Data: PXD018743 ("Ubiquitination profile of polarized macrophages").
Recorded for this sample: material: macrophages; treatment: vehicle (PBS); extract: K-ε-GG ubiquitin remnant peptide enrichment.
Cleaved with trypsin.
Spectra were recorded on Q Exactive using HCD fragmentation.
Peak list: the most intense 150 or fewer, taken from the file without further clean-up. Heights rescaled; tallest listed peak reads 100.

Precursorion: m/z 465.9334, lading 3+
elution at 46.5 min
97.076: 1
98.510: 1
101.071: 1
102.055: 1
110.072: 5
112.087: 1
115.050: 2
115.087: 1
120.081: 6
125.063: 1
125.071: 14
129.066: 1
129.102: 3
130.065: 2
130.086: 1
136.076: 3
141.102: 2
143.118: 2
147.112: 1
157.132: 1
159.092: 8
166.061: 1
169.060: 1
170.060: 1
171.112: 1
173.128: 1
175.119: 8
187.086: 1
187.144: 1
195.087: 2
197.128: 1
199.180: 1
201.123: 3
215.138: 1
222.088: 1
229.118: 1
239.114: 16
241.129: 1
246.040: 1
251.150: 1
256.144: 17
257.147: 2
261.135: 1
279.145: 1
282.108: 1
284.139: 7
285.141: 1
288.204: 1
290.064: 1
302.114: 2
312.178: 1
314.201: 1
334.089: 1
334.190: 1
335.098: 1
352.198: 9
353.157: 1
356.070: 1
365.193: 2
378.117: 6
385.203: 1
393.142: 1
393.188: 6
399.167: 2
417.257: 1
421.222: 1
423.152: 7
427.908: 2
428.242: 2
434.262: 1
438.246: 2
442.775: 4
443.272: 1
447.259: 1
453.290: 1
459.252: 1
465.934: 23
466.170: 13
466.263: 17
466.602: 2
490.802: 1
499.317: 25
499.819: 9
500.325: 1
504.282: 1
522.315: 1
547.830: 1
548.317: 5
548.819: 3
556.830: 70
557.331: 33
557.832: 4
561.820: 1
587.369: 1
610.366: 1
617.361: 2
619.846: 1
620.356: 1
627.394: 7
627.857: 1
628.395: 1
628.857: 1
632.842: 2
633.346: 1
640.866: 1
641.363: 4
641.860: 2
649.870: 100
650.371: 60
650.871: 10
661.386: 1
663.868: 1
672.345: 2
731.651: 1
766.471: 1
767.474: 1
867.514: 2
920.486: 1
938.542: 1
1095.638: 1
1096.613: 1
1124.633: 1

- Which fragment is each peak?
  175.119: y1+
417.257: y2+
627.394: y4+
314.201: y4++
442.775: y6++
499.317: y7++
556.830: y8++
649.870: y9++
284.139: b2+
399.167: b3+
385.203: b6++
610.366: y4-NH3+
766.471: y5-NH3+
867.514: y6-NH3+
434.262: y6-NH3++
490.802: y7-NH3++
547.830: y8-H2O++
548.317: y8-NH3++
640.866: y9-H2O++
641.363: y9-NH3++
256.144: a2+
465.934: precursor+++
187.144: int. IT-CO
197.128: int. IT-H2O
201.123: int. DI-CO
215.138: int. IT
229.118: int. DI
302.114: int. WD
112.087: imm. R-NH3
159.092: imm. W
257.147: a2+ isotope
285.141: b2+ isotope
499.819: y7++ isotope
500.325: y7++ 2nd isotope
548.819: y8-NH3++ isotope
557.331: y8++ isotope
557.832: y8++ 2nd isotope
628.395: y4+ isotope
641.860: y9-NH3++ isotope
650.371: y9++ isotope
650.871: y9++ 2nd isotope
767.474: y5-NH3+ isotope

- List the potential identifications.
  PWDITRPLK[GG]R [0.99]